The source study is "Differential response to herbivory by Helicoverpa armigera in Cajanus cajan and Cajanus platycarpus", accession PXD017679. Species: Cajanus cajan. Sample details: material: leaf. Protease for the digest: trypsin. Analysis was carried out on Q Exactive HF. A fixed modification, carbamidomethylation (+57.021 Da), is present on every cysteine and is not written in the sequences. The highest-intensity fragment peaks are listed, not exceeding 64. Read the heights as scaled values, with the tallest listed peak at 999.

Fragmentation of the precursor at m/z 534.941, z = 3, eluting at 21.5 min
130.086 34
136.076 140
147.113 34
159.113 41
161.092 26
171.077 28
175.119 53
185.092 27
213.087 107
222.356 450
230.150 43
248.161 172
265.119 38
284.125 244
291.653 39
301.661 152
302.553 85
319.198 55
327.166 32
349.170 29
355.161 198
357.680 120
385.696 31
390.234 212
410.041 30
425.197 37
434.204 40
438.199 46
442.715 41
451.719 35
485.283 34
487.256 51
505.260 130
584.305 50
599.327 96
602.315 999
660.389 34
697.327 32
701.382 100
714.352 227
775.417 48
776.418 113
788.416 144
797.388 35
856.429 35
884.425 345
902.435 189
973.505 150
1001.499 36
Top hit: none found
Measured neutral mass: 1601.801 Da